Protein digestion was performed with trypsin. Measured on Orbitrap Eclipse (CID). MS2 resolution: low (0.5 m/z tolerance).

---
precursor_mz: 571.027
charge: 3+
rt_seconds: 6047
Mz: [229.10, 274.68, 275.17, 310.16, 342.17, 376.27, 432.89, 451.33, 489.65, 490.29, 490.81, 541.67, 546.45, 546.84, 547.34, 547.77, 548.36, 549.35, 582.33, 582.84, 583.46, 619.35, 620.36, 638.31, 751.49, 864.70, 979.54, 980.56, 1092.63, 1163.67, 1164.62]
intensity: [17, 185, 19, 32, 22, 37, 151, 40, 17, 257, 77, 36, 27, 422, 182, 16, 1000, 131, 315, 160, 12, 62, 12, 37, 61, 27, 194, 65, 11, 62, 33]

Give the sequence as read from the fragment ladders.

The precursor's neutral mass is 1710.059 Da, given m/z 571.027 and charge 3+.

y series, C-terminal residue first, counted from water plus a proton (19.018):
y1 451.33: +432.31 = K(+304.21)
y2 548.36: +97.03 = P
y3 619.35: +70.99 = A
From the last y ion up to MH+: 1091.72 = an open gap

b ions in order from the N-terminus, measured from a proton (1.007):
b? 638.31: +637.30 = a gap that could be F + W, or M(+15.99) + W, after taking off the terminal +304.21
b? 751.49: +113.18 = L/I
b? 864.70: +113.21 = L/I
b? 979.54: +114.84 = D
b? 1092.63: +113.09 = L/I
b? 1163.67: +71.04 = A
Last b ion to whole peptide (MH+, less water): 529.39 = a gap that could be K(+304.21) + P

The steps fix <gap 637.30>LLDLAPK(tmtpro), where a mass stands for residues that they leave open. Each L may be isoleucine.

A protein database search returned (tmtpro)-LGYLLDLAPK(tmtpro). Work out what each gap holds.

- (tmtpro)-LGY: calculated 637.376, observed 637.30
The peptide's calculated mass is 1710.058 Da.

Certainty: 99%
Peak identities:
- y2, 548.36
- b7²⁺, 546.84
- b8²⁺, 582.33
- b6²⁺, 490.29
- b6, 979.54
- y2²⁺, 274.68
- b5²⁺, 432.89
- y2 13C, 549.35
- b6 13C, 980.56
- y3, 619.35
- b8, 1163.67
- b4, 751.49
- y1, 451.33
- b4²⁺, 376.27
- b3, 638.31
- b8 13C, 1164.62
- y3²⁺, 310.16
- b5, 864.70
- b7, 1092.63